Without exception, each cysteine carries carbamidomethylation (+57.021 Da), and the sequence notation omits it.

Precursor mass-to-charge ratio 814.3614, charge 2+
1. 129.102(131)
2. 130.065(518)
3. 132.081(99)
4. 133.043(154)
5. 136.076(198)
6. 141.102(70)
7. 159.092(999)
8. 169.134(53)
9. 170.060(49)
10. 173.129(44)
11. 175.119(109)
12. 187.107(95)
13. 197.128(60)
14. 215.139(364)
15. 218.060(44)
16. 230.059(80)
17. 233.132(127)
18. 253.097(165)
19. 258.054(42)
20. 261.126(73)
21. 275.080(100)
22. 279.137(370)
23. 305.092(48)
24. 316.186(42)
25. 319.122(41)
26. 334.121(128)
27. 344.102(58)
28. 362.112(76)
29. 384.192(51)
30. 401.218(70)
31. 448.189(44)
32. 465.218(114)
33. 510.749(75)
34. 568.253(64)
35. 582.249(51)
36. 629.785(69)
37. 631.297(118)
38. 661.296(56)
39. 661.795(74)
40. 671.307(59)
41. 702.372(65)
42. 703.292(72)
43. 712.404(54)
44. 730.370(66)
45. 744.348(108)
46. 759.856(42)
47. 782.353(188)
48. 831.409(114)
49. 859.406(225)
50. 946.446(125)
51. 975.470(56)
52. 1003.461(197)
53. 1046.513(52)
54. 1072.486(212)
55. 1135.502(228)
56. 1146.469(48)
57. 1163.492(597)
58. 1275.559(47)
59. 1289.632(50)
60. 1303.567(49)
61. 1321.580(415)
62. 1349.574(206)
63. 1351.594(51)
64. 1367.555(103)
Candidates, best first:
1) CNSIRVESGCWM(ox)L, 50%
2) CNSIRVESGCWM(ox)I, 50%
The sequence fits with Ile and with Leu.
Matched peaks for the first candidate: 133.043 (a1), 159.092 (W immonium), 215.139 (y2-CH4SO), 218.060 (int. GC), 258.054 (b2-NH3), 261.126 (y2-H2O), 275.080 (b2), 279.137 (y2), 305.092 (int. SGC), 334.121 (a3), 344.102 (b3-H2O), 362.112 (b3), 401.218 (y3-CH4SO), 465.218 (y3), 568.253 (y9-H2O^2), 582.249 (b10^2), 631.297 (b5), 702.372 (a6), 730.370 (b6), 782.353 (parent-CH4SO^2), 831.409 (a7), 859.406 (b7), 946.446 (b8), 975.470 (a9), 1003.461 (b9), 1135.502 (y9-H2O), 1146.469 (b10-NH3), 1163.492 (b10), 1289.632 (y11-CH4SO), 1321.580 (a11), 1349.574 (b11)

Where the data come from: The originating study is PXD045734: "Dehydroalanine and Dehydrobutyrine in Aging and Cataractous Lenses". The sample was sourced from Homo sapiens. Experimental condition: material: lens fiber cells; extract: urea-insoluble fraction; lens region: outer nucleus. Enzyme: trypsin. The fragmentation method was HCD, and the measurements were made on Q Exactive.